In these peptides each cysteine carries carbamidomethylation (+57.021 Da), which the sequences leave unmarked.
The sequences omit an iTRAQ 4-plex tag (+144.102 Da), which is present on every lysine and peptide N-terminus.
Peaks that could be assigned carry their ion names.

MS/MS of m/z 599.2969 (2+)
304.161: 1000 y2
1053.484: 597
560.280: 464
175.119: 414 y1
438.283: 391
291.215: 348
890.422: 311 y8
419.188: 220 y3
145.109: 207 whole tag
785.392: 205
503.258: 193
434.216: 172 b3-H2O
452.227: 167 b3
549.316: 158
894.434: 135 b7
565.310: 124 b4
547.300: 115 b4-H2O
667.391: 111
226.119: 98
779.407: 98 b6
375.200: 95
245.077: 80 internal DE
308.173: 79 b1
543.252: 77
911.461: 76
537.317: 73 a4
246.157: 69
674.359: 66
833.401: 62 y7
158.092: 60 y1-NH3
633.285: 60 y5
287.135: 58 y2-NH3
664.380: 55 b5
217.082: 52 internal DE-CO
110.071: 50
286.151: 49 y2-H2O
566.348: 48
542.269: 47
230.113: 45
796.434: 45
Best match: YGSIVDDER
Certainty: 99%
Next best: nothing close
Mods: only the fixed ones
Matched intensity: 53%
Backbone bonds with an ion: 8 of 8
From protein: Ras GTPase-activating-like protein IQGAP2 (Iqgap2, Q3UQ44)
Protein's organism: Mus musculus
Order taken from the database: none

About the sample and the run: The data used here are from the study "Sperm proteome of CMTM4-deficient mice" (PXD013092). This one is from Mus musculus. Conditions of this sample: material: sperm; itraq mix: Cmtm4 knockout and wild type. The digest was prepared with trypsin. The peptides were measured on Q Exactive.